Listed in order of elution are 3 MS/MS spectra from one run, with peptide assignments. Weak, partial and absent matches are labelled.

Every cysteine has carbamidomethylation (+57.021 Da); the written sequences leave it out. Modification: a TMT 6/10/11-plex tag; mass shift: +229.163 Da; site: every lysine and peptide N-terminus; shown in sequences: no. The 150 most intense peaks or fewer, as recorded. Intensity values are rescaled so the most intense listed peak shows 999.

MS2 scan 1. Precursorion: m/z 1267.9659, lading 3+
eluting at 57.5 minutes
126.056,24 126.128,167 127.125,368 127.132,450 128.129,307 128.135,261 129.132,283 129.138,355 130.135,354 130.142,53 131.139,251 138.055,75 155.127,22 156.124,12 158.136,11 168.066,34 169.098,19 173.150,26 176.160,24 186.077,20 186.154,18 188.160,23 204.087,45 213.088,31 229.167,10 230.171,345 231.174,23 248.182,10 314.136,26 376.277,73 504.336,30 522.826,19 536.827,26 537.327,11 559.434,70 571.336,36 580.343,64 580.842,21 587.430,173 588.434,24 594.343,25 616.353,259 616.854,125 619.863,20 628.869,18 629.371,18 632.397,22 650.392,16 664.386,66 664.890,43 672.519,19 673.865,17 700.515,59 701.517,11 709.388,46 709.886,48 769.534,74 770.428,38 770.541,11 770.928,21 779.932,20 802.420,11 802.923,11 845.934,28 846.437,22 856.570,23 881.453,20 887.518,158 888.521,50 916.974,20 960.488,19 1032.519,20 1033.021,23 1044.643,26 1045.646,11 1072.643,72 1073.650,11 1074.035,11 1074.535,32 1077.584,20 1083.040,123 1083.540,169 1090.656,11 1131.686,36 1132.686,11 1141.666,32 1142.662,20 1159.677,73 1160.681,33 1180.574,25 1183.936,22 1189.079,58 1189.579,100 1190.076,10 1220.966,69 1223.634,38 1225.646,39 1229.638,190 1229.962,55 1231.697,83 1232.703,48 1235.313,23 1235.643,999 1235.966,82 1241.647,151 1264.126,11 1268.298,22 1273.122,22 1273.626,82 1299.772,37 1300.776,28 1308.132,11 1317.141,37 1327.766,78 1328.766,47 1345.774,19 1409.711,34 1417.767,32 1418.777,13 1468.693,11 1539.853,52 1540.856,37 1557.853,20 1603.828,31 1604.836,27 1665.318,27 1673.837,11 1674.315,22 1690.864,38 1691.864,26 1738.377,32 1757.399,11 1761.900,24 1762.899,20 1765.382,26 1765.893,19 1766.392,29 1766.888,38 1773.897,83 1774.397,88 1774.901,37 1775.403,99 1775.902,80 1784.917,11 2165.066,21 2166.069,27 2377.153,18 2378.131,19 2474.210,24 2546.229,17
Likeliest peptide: KLSSSES[Phospho]PAPDTGSSAASGEADTSRPGTQQK (prob. 0.70); KLS[Phospho]SSESPAPDTGSSAASGEADTSRPGTQQK (prob. 0.15); KLSS[Phospho]SESPAPDTGSSAASGEADTSRPGTQQK (prob. 0.05); KLSSS[Phospho]ESPAPDTGSSAASGEADTSRPGTQQK (prob. 0.05)
Positional isomers that this scan does not fully resolve.
Neutral mass: 3800.876 Da
Labelled peaks (top candidate):
mz,ion
126.128,reporter
127.125,reporter
127.132,reporter
128.129,reporter
128.135,reporter
129.132,reporter
129.138,reporter
130.135,reporter
130.142,reporter
131.139,reporter
169.098,int PA
213.088,int PD
230.171,cleaved tag
231.174,cleaved tag M+1
314.136,int PDT
376.277,y1
504.336,y2
536.827,b6-H2O^2+
537.327,b6-H2O^2+ M+1
559.434,a1
580.343,b7-H3PO4^2+
580.842,b7-H3PO4^2+ M+1
587.430,b1
588.434,b1 M+1
616.353,y9^2+
616.854,y9^2+ M+1
628.869,b8-H3PO4^2+
629.371,b8-H3PO4^2+ M+1
632.397,y3
664.386,b9-H3PO4^2+
664.890,b9-H3PO4^2+ M+1
672.519,a2
673.865,y10^2+
700.515,b2
701.517,b2 M+1
709.388,y11^2+
709.886,y11^2+ M+1
769.534,b3-H2O
770.428,b11-H3PO4^2+
770.541,b3-H2O M+1
770.928,b11-H3PO4^2+ M+1
802.420,y13^2+
802.923,y13^2+ M+1
845.934,y14^2+
846.437,y14^2+ M+1
856.570,b4-H2O
881.453,y15^2+
887.518,y6
888.521,y6 M+1
916.974,y16^2+
960.488,y17^2+
1032.519,y19^2+
1033.021,y19^2+ M+1
1072.643,b6-H2O
1073.650,b6-H2O M+1
1074.035,y20-H2O^2+
1074.535,y20-NH3^2+
1083.040,y20^2+
1083.540,y20^2+ M+1
1090.656,b6
1159.677,b7-H3PO4
1160.681,b7-H3PO4 M+1
1180.574,y22-NH3^2+
1189.079,y22^2+
1189.579,y22^2+ M+1
1190.076,y22^2+ M+2
1231.697,y9
1232.703,y9 M+1
1235.313,parent-H3PO4^3+
1264.126,y24-H2O^2+
1273.122,y24^2+
1327.766,b9-H3PO4
1328.766,b9-H3PO4 M+1
1417.767,y11
1418.777,y11 M+1
1539.853,b11-H3PO4
1540.856,b11-H3PO4 M+1
1603.828,y13
1604.836,y13 M+1
1673.837,y14-NH3
1690.864,y14
1691.864,y14 M+1
1761.900,y15
1762.899,y15 M+1
2165.066,y20
2166.069,y20 M+1
2377.153,y22

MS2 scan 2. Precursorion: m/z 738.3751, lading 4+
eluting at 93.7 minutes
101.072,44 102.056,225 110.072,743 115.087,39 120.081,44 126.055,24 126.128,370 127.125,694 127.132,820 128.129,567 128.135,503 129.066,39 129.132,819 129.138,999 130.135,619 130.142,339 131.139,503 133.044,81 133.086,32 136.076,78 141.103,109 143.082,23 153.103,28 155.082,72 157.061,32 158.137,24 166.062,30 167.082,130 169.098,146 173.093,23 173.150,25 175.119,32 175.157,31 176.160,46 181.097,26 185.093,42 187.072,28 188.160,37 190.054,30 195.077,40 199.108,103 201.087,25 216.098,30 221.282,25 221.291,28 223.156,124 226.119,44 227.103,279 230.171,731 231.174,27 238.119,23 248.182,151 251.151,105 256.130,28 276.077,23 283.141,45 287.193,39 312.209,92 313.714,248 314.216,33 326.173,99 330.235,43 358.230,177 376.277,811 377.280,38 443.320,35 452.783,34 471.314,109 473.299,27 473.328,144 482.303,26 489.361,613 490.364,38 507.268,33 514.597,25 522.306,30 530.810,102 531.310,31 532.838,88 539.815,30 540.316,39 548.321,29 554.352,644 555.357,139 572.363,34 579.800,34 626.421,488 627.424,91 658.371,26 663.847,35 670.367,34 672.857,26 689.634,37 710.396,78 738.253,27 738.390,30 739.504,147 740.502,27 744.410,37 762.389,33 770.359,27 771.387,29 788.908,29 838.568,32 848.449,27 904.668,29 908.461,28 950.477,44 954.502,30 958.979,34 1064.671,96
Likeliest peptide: GAIT[Phospho]PPRSS[Phospho]PANTCSPEVIHLK (prob. 0.65); GAITPPRS[Phospho]S[Phospho]PANTCSPEVIHLK (prob. 0.15); GAIT[Phospho]PPRS[Phospho]SPANTCSPEVIHLK (prob. 0.10)
Positional isomers that this scan does not fully resolve.
Neutral mass: 2949.471 Da
Labelled peaks (top candidate):
mz,ion
102.056,imm. E
110.072,imm. H
126.128,reporter
127.125,reporter
127.132,reporter
128.129,reporter
128.135,reporter
129.132,reporter
129.138,reporter
130.135,reporter
130.142,reporter
131.139,reporter
133.044,imm. C(cam)
141.103,int PA-CO
167.082,int SP-H2O
169.098,int PA
185.093,int SP
199.108,int PE-CO
216.098,int NT
223.156,int IH-CO
227.103,int PE
230.171,cleaved tag
231.174,cleaved tag M+1
251.151,int IH
283.141,int PAN
287.193,b1
313.714,y3^2+
314.216,y3^2+ M+1
326.173,int PEV
330.235,a2
358.230,b2
376.277,y1
377.280,y1 M+1
443.320,a3
452.783,b7-H3PO4^2+
471.314,b3
489.361,y2
490.364,y2 M+1
532.838,y7^2+
554.352,b4-H3PO4
555.357,b4-H3PO4 M+1
579.800,b9-H3PO4^2+
626.421,y3
627.424,y3 M+1
663.847,b11-H3PO4^2+
771.387,b13-H3PO4^2+
838.568,y5
1064.671,y7

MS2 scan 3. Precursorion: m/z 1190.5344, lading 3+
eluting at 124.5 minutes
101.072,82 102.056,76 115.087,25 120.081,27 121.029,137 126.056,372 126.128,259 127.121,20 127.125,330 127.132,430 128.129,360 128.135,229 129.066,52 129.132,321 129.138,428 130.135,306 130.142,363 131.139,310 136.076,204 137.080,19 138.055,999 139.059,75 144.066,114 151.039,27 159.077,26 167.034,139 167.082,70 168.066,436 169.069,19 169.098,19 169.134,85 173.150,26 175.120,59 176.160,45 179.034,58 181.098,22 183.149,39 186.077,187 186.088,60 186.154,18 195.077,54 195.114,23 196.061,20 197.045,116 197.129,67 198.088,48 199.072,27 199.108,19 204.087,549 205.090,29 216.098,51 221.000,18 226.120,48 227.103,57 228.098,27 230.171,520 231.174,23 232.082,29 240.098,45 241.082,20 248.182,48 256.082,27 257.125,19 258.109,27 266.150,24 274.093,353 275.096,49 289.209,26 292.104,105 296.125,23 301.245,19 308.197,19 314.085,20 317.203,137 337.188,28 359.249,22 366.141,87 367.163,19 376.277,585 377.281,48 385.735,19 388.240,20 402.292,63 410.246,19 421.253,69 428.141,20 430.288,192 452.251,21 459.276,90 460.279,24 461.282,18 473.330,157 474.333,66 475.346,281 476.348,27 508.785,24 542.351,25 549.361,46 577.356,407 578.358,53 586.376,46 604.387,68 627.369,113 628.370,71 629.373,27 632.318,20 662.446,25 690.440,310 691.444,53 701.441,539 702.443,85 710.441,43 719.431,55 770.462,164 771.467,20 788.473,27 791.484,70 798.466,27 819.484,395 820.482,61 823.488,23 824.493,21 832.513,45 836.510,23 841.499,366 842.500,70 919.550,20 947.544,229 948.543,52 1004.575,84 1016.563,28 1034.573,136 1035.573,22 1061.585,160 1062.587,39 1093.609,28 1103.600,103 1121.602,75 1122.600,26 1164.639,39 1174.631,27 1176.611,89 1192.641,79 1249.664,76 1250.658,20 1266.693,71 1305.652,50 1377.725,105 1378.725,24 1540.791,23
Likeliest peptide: SLFLEQSSAGQYTNS[Phospho]DEEDGYAS[Phospho]PEVK (prob. 0.50); SLFLEQSSAGQYT[Phospho]NSDEEDGYAS[Phospho]PEVK (prob. 0.40); SLFLEQSSAGQY[Phospho]TNSDEEDGYAS[Phospho]PEVK (prob. 0.05)
Positional isomers that this scan does not fully resolve.
Neutral mass: 3568.581 Da
Labelled peaks (top candidate):
mz,ion
101.072,imm. Q
102.056,imm. E
120.081,imm. F
126.128,reporter
127.121,reporter
127.125,reporter
127.132,reporter
128.129,reporter
128.135,reporter
129.066,int AG
129.132,reporter
129.138,reporter
130.135,reporter
130.142,reporter
131.139,reporter
136.076,imm. Y
137.080,imm. Y M+1
159.077,int SA
186.088,int GQ
198.088,int QS-H2O
199.108,int PE-CO
216.098,int QS
227.103,int PE
230.171,cleaved tag
231.174,cleaved tag M+1
240.098,int EQ-H2O
257.125,int AGQ
258.109,int EQ
289.209,a1
317.203,b1
359.249,y1-NH3
376.277,y1
377.281,y1 M+1
385.735,y5-H3PO4^2+
402.292,a2
421.253,y6-H3PO4^2+
430.288,b2
475.346,y2
476.348,y2 M+1
549.361,a3
577.356,b3
578.358,b3 M+1
586.376,y3-H2O
604.387,y3
662.446,a4
690.440,b4
691.444,b4 M+1
701.441,y4
702.443,y4 M+1
770.462,y5-H3PO4
771.467,y5-H3PO4 M+1
791.484,a5
819.484,b5
820.482,b5 M+1
841.499,y6-H3PO4
842.500,y6-H3PO4 M+1
919.550,a6
947.544,b6
948.543,b6 M+1
1016.563,b7-H2O
1034.573,b7
1035.573,b7 M+1
1061.585,y8-H3PO4
1062.587,y8-H3PO4 M+1
1093.609,a8
1103.600,b8-H2O
1121.602,b8
1122.600,b8 M+1
1174.631,b9-H2O
1176.611,y9-H3PO4
1192.641,b9
1249.664,b10
1250.658,b10 M+1
1305.652,y10-H3PO4
1377.725,b11
1378.725,b11 M+1
1540.791,b12

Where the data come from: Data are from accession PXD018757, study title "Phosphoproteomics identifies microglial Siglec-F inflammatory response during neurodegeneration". Source species: Mus musculus. The sample: method: TMT labelled, phosphopeptide enrichment, LC-MS/MS. Proteins were digested with trypsin. Frag. method: HCD.